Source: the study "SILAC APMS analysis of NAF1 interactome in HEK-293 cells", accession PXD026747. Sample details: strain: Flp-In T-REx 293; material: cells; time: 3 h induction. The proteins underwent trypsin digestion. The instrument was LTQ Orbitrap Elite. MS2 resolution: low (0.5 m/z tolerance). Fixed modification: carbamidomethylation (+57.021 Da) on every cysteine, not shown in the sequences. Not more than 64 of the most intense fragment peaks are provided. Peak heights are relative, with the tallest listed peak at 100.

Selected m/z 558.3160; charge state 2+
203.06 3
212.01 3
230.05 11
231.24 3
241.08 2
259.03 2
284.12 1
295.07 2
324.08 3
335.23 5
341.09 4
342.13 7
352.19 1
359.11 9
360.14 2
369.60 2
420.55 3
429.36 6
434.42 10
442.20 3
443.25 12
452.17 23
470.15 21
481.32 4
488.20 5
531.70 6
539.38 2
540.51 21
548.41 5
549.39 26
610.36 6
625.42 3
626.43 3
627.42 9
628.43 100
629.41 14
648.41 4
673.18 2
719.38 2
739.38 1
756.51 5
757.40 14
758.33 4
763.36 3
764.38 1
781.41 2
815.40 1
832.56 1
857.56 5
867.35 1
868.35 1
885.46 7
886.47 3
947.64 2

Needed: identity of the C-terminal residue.
Lysine (K)

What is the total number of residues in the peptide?
Length: 10 residues.

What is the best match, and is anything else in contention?
1. EETQPPVALK[Label:2H(4)] (0.99)

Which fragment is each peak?
b2-18 241.08
b2 259.03
y3 335.23
b3-18 342.13
y8(2+) 429.36
y4 434.42
b4-18 470.15
b4 488.20
p-18(2+) 549.39
y6 628.43
y6 13C 629.41
y7 756.51
b7-18 763.36
b7 781.41
y8 857.56

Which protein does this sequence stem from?
SERPINE1 mRNA-binding protein 1 (SERBP1, Q8NC51), residues 93 to 102.

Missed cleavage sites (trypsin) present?
Count: 0.

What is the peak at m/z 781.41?
The signal at m/z 781.41 corresponds to b7, namely the first 7 residues (EETQPPV), charge 1+.